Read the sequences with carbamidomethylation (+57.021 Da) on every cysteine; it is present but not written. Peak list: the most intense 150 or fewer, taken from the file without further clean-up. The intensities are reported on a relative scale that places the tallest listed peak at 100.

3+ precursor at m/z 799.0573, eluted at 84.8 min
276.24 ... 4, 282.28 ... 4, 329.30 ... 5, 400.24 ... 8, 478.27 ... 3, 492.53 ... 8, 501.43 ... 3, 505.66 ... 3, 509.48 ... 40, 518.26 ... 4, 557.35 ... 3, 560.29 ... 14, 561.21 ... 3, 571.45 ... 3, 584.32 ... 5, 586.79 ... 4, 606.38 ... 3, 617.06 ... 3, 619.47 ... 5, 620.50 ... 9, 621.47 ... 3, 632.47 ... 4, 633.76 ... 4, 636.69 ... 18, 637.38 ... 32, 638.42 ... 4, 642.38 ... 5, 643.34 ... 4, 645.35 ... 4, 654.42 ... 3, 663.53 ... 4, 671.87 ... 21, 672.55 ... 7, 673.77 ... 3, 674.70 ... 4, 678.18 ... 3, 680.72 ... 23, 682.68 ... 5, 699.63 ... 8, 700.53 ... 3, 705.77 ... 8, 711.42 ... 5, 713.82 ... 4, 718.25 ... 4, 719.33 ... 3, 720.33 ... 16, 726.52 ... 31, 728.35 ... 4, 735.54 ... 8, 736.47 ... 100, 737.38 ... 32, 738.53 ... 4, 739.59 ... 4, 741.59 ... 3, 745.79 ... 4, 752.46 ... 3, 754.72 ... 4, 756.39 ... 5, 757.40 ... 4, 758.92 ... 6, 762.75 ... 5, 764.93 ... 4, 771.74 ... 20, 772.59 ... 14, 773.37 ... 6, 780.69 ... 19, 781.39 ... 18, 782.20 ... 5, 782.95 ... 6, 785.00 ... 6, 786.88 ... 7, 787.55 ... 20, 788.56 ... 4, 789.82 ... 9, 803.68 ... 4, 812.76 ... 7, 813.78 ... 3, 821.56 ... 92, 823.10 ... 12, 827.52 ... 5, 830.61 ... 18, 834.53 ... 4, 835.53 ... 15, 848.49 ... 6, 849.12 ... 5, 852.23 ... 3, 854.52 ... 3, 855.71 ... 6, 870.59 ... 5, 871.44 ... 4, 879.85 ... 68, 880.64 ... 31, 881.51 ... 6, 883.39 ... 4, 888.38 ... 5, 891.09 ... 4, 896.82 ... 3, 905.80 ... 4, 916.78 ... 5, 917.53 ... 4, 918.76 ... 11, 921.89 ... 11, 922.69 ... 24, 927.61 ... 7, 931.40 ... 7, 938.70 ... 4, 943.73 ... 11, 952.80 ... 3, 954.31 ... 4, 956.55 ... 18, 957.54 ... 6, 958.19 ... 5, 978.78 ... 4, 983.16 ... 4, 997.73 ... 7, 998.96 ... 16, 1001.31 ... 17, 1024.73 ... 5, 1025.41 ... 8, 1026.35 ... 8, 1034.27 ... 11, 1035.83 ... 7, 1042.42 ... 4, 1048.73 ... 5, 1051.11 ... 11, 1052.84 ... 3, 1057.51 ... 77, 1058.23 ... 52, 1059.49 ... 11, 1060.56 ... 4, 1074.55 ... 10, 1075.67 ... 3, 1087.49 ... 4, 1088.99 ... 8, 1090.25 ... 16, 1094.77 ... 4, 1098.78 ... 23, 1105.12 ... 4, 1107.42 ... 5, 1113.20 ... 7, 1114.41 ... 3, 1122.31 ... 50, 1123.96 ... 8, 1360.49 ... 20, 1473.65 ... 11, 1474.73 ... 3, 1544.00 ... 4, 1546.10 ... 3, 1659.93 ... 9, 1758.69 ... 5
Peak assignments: {"282.28": "y2", "509.48": "y4", "637.38": "y5", "736.47": "y6", "835.53": "y7", "922.69": "y8", "1035.83": "y9", "720.33": "y13(2+)", "785.00": "y14(2+)", "918.76": "y17(2+)", "998.96": "y18(2+)", "1034.27": "y19(2+)", "1098.78": "y20(2+)", "329.30": "b3", "400.24": "b4", "560.29": "b5", "827.52": "b8", "956.55": "b9", "1087.49": "b10", "1360.49": "b13", "680.72": "b13(2+)", "1473.65": "b14", "1659.93": "b16", "830.61": "b16(2+)", "879.85": "b17(2+)", "1001.31": "b19(2+)", "1057.51": "b20(2+)", "1122.31": "b21(2+)", "619.47": "y5-H2O", "620.50": "y5-NH3", "671.87": "b13-H2O(2+)", "821.56": "b16-H2O(2+)", "1059.49": "a10", "561.21": "b5+i", "621.47": "y5-NH3+i", "638.42": "y5+i", "957.54": "b9+i", "1474.73": "b14+i"}
Peptide: AQEACGPLEMDSALSVVQNLEK[+6.0201]
Assignment confidence: 99%
Modifications: a heavy SILAC label on K22 | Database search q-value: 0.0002 | Organism: Mus musculus | Residues whose order the peaks leave open: A1-Q2, G6-L8, D11-A13

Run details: organism=Mus musculus. Experimental condition: strain: TtT/GF; material: cultured cells; silac mix: vehicle (light) and TGFβ (heavy); fraction: fraction 2. Enzymatic digestion was performed using trypsin. For these measurements the instrument was LTQ Orbitrap. Low-resolution MS/MS; allow 0.5 m/z on fragment masses.